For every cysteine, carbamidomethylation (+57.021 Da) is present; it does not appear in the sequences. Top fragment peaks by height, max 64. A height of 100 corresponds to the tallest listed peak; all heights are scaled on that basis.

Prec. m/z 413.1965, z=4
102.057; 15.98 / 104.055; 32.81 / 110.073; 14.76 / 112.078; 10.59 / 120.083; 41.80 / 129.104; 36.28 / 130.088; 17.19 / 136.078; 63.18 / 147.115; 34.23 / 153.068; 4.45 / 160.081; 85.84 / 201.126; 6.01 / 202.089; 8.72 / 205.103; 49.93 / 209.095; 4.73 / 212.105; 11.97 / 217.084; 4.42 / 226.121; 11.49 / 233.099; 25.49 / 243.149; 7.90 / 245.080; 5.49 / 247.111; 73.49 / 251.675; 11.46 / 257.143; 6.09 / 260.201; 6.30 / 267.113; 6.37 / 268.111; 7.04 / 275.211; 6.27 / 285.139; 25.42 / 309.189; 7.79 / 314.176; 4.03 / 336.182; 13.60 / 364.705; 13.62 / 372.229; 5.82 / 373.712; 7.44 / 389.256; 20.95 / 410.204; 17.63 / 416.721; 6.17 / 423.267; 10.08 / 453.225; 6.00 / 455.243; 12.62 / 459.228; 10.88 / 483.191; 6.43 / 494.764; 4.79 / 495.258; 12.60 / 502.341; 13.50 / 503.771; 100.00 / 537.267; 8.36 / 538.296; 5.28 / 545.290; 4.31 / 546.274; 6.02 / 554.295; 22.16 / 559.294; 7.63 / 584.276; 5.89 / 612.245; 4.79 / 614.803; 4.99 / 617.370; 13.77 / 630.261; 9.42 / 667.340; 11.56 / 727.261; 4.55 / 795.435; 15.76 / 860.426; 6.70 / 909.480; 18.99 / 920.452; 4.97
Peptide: (-18.01)-EYFHETDEDINKK (prob. 0.70)
Observed mass: 1648.757 Da
Matched peaks: 147.12 y1+ | 275.21 y2+ | 389.26 y3+ | 502.34 y4+ | 251.68 y4++ | 617.37 y5+ | 309.19 y5++ | 373.71 y6++ | 546.27 y9++ | 614.80 y10++ | 410.20 y10+++ | 459.23 y11+++ | 129.10 y1-H2O+ | 130.09 y1-NH3+ | 372.23 y3-NH3+ | 364.71 y6-H2O++ | 537.27 y9-H2O++ | 247.11 a2+ | 483.19 int. HETD | 102.06 imm(E) | 110.07 imm(H) | 120.08 imm(F) | 136.08 imm(Y)

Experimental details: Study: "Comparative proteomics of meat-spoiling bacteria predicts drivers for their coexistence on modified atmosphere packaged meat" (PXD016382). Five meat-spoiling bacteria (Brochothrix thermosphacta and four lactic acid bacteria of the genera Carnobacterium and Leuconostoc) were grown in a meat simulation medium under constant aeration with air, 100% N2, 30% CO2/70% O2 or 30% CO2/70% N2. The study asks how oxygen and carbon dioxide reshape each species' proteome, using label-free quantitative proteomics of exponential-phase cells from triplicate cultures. The sample: material: bacterial cells; medium: meat simulation medium; time: exponential growth phase. Proteins were cut into peptides with trypsin. Setup: Q Exactive HF-X, HCD.